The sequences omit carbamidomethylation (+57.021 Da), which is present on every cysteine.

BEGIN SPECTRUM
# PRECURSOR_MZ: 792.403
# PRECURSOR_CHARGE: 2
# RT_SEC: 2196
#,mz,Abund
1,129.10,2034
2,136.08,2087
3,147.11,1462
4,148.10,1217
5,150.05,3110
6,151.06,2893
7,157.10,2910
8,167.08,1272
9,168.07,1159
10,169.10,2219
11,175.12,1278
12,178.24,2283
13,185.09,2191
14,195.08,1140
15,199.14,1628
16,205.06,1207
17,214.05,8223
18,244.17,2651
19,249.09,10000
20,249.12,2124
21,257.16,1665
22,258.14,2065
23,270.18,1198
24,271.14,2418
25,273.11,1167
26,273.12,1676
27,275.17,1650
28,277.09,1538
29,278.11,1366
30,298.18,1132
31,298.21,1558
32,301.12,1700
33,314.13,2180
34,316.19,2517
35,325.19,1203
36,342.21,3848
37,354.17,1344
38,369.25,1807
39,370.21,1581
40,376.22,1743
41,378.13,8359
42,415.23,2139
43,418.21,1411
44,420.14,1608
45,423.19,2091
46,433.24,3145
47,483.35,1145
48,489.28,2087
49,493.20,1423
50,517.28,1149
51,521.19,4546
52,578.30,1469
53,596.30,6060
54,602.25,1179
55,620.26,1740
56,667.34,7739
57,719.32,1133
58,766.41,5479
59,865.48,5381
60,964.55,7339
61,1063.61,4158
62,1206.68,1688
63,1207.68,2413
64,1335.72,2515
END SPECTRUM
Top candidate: TM[Oxidation]EEVVVIAYGTQK - 95%
Modifications: oxidation on M2; Elemental formula: C69H114N16O24S; Theoretical neutral mass: 1582.7913 Da; Backbone bonds with an ion: 8 of 13; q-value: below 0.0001; Protein's organism: Prevotella intermedia
Annotated peaks: 147.11 (y1) | 275.17 (y2) | 376.22 (y3) | 433.24 (y4) | 596.30 (y5) | 667.34 (y6) | 1206.68 (y11) | 1335.72 (y12) | 249.09 (b2) | 378.13 (b3) | 129.10 (y1-H2O) | 257.16 (y2-H2O) | 258.14 (y2-NH3) | 415.23 (y4-H2O) | 578.30 (y5-H2O) | 185.09 (b2-CH4SO) | 314.13 (b3-CH4SO) | 298.21 (internal-VVV) | 136.08 (immonium Y) | 1207.68 (y11 isotope)

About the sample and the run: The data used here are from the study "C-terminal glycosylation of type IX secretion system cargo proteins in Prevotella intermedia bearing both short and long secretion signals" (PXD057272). The biological material was derived from Prevotella intermedia ATCC 25611 = DSM 20706. The sample: strain: ATCC 25611; medium: brain-heart infusion and tryptic soy broth with hemin, vitamin K and cysteine; time: 24 h growth. Digested with trypsin. Spectra were acquired on Orbitrap Fusion Lumos.